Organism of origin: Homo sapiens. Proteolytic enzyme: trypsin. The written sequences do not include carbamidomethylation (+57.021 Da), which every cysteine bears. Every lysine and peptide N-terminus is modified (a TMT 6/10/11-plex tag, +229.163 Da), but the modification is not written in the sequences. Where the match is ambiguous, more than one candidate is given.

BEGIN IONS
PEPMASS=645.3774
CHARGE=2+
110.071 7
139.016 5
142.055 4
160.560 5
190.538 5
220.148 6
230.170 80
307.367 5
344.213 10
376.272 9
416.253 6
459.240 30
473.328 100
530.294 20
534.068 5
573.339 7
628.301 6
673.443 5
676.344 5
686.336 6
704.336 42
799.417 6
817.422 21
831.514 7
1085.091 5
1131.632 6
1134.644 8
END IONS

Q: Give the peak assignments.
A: y2 at 473.328, cleaved tag at 230.170, b5 at 704.336, b2 at 459.240, b6 at 817.422, b1 at 344.213, y1 at 376.272, y6 at 831.514, y6++ at 416.253, b5-H2O at 686.336, b6-H2O at 799.417, a5 at 676.344, y4 at 673.443

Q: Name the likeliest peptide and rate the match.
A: NDSASLPK, very strong, 99%

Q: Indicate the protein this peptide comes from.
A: UPF0688 protein C1orf174 (C1orf174, Q8IYL3), residues 78 to 85.

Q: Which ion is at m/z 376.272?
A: The identity of the m/z 376.272 peak is y1: the last residue (K), charge 1+.

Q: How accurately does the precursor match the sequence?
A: By calculation the m/z is 645.3769, which means an error of +0.8 ppm.